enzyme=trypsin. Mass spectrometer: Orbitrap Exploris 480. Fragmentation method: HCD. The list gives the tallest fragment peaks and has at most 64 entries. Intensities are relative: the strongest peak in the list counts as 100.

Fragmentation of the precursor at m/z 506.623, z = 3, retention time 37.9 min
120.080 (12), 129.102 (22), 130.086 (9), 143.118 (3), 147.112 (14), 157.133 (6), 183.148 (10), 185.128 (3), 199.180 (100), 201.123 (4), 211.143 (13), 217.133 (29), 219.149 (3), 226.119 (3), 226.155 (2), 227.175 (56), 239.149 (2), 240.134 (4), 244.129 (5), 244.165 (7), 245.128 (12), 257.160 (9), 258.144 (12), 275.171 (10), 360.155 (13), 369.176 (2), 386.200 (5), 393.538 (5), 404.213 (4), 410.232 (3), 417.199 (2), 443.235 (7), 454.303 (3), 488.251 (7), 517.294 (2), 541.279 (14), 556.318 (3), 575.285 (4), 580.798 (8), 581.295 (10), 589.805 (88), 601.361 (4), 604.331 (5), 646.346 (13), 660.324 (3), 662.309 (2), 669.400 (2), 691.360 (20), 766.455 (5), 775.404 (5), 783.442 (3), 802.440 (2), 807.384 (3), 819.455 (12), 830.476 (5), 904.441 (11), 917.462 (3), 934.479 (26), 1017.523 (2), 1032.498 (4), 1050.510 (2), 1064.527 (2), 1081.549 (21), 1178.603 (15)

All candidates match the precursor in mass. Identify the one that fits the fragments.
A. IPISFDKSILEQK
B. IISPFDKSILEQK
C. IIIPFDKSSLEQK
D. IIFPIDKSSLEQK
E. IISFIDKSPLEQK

Option C. In terms of matched b and y ions, the counts are 5 for A, 6 for B, 15 for C, 11 for D and 6 for E.

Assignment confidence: 99%
Marked peaks:
120.080,immonium F
129.102,y(1)-H2O
130.086,y(1)-NH3
147.112,y(1)
183.148,internal IP-CO
199.180,a(2)
201.123,internal SL
211.143,internal IP
217.133,internal PF-CO
227.175,b(2)
244.129,internal DK
245.128,internal PF
257.160,y(2)-H2O
258.144,y(2)-NH3
275.171,y(2)
360.155,internal PFD
386.200,y(3)-H2O
393.538,y(10) 3+
404.213,y(3)
410.232,y(7) 2+
417.199,internal SSLE
488.251,internal PFDK
517.294,y(4)
541.279,y(9) 2+
575.285,internal PFDKS
580.798,y(10)-H2O 2+
581.295,y(10)-NH3 2+
589.805,y(10) 2+
604.331,y(5)
646.346,y(11) 2+
662.309,internal PFDKSS
691.360,y(6)
819.455,y(7)
917.462,y(8)-NH3
934.479,y(8)
1064.527,y(9)-NH3
1081.549,y(9)
1178.603,y(10)